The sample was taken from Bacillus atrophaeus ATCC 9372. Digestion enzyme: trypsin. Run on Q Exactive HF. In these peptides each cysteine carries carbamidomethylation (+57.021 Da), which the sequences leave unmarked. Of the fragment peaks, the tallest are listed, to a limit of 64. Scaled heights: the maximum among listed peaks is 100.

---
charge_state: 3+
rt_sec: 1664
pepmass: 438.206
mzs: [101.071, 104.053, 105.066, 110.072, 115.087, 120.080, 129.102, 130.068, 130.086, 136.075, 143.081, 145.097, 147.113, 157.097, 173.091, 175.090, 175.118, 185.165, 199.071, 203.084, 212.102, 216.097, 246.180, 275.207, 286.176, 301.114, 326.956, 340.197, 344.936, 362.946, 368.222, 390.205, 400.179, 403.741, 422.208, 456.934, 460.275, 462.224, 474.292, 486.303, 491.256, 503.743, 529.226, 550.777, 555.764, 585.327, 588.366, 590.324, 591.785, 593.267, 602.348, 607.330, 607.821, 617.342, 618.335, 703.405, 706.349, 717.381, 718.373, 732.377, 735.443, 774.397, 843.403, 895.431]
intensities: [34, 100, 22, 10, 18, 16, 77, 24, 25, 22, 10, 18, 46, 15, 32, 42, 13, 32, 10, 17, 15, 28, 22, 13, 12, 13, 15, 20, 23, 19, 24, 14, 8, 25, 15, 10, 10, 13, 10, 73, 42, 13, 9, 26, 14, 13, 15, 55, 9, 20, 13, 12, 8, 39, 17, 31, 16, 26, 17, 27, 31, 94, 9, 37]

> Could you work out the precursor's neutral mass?
1311.596 Da [(m/z − 1.00728) × 3].

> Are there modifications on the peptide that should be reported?
No, none to report.

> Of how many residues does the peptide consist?
The peptide is 11 residues long.

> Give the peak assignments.
y1 = 147.113; y2 = 275.207; y4 = 486.303; y5 = 617.342; y7 = 895.431; y9^2+ = 555.764; b2 = 203.084; y1-18 = 129.102; y1-17 = 130.086; a2 = 175.090; int. PNK = 340.197; Q immonium = 101.071; M immonium = 104.053; Y immonium = 136.075

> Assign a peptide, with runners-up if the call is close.
MASQYDMPNKK
Match probability: 0.99
Likely also present: VGDQVEVK [z=2] - b2 = 157.097; y2 = 246.180; b4 = 400.179; y4 = 474.292; y5 = 602.348; y6 = 717.381; y7 = 774.397